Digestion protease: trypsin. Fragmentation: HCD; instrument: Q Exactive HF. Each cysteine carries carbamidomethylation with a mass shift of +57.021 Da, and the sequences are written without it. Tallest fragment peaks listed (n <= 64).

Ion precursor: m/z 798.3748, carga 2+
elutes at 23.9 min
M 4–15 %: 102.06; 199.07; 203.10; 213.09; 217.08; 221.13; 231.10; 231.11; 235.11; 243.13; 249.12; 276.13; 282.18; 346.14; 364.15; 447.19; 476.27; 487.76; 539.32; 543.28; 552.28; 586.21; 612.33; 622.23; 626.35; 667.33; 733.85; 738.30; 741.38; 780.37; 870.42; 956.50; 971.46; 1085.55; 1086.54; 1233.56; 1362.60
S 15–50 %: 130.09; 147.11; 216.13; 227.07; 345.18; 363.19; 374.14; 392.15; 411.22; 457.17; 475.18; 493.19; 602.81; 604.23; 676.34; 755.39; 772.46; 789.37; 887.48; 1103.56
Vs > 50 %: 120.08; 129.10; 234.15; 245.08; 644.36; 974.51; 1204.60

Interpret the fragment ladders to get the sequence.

From precursor m/z 798.3748 and charge 2+, the neutral mass comes to 1594.735 Da.

y ions, from the C-terminus, starting at water plus a proton (19.018):
y1 147.11: +128.09 = K
y2 234.15: +87.04 = S
y3 363.19: +129.04 = E
y4 476.27: +113.08 = L/I
y6 644.36: +168.09 = a gap that may be A + P (this step gives no order)
y7 772.46: +128.10 = K
y8 887.48: +115.02 = D
y9 974.51: +87.03 = S
y10 1103.56: +129.05 = E
y11 1204.60: +101.04 = T
Gap between the last y ion and the whole peptide (MH+): 391.14 = a stretch of undetermined residues

b series from the N-terminal end, starting value H+ (1.007):
b2 245.08: +244.07 = a gap that may be D + E, or M(+15.99) + P (this step gives no order)
b3 392.15: +147.07 = F
b4 493.19: +101.04 = T
b5 622.23: +129.04 = E
b 1233.56: +611.33 = a stretch of undetermined residues
b 1362.60: +129.04 = E
MH+ minus water minus the last b ion: 215.13 = a gap that may be K + S (this step gives no order)

The steps fix (244.07 Da)FTESDK(168.09 Da)LESK, where a mass stands for residues that they leave open. L is written for L/I.

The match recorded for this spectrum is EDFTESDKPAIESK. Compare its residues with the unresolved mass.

244.07 = ED (calculated 244.070)
168.09 = PA (calculated 168.090)
Its calculated mass is 1594.736 Da, and the precursor gives 1594.735.

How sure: 99%
Fragment matches: 234.15 -> y2; 644.36 -> y6; 120.08 -> imm F; 245.08 -> b2; 974.51 -> y9; 1204.60 -> y11; 129.10 -> y1-H2O; 1103.56 -> y10; 676.34 -> y12(2+); 789.37 -> p-H2O(2+); 475.18 -> b4-H2O; 345.18 -> y3-H2O; 363.19 -> y3; 772.46 -> y7; 147.11 -> y1; 602.81 -> y11(2+); 392.15 -> b3; 887.48 -> y8; 216.13 -> y2-H2O; 227.07 -> b2-H2O; 130.09 -> y1-NH3; 604.23 -> b5-H2O; 411.22 -> internal PAIE; 493.19 -> b4; 374.14 -> b3-H2O; 231.10 -> internal TE; 733.85 -> y13(2+); 221.13 -> internal FT-CO; 476.27 -> y4; 1085.55 -> y10-H2O; 249.12 -> internal FT; 1233.56 -> b11; 217.08 -> a2; 626.35 -> y6-H2O; 231.11 -> internal FT-H2O; 543.28 -> y10-H2O(2+); 213.09 -> internal TE-H2O; 243.13 -> internal IE; 102.06 -> a1; 1362.60 -> b12; 667.33 -> y12-H2O(2+); 552.28 -> y10(2+); 956.50 -> y9-H2O; 203.10 -> internal TE-CO; 1086.54 -> y10-NH3; 364.15 -> a3; 622.23 -> b5; 487.76 -> y9(2+); 282.18 -> internal PAI